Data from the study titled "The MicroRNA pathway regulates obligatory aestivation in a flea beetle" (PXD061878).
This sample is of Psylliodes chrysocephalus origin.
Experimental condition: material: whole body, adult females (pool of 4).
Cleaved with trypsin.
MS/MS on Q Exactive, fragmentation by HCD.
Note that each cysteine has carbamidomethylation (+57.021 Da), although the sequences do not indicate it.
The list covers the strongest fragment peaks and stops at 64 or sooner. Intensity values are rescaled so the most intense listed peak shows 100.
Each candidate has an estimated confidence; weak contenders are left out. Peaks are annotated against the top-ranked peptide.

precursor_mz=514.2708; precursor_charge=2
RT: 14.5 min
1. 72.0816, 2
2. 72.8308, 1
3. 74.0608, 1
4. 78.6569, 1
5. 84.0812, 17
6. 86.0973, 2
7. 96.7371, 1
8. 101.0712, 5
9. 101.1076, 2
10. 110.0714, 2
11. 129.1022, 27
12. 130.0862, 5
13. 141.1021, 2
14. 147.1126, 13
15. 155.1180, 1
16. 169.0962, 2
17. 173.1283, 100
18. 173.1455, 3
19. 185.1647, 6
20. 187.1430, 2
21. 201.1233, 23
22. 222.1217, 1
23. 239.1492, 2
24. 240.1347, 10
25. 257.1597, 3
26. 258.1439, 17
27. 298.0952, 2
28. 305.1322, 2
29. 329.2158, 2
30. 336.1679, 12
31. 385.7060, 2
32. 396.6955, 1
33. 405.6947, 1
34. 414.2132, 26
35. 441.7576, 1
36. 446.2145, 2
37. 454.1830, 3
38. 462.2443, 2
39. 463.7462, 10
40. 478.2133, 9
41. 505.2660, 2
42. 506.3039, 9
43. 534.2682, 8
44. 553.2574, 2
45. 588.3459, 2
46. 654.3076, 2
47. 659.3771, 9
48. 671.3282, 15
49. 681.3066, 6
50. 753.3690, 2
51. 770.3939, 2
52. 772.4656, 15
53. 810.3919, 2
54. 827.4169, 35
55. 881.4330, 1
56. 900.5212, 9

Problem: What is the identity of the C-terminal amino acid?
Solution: It is lysine (K).

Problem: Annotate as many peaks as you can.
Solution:
- 147.11: y1
- 534.27: y4
- 671.33: y5
- 336.17: y5^2
- 770.39: y6
- 385.71: y6^2
- 827.42: y7
- 414.21: y7^2
- 463.75: y8^2
- 201.12: b2
- 258.14: b3
- 654.31: b6
- 753.37: b7
- 881.43: b8
- 129.10: y1-H2O
- 130.09: y1-NH3
- 257.16: y2-H2O
- 810.39: y7-NH3
- 405.69: y7-NH3^2
- 240.13: b3-H2O
- 74.06: a1
- 173.13: a2
- 505.27: parent-H2O^2
- 298.10: internal-HC
- 454.18: internal-GVHC
- 72.08: V immonium
- 84.08: K-NH3 immonium
- 101.07: Q immonium
- 101.11: K immonium
- 110.07: H immonium

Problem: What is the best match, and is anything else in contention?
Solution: TVGVHCVQK (prob. 99%)

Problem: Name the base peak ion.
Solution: The ion a2 accounts for m/z 173.1283: the first 2 residues (TV), charge 1+, minus CO.

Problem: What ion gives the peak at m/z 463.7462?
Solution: m/z 463.7462 is y8^2: the last 8 residues (VGVHCVQK), charge 2+.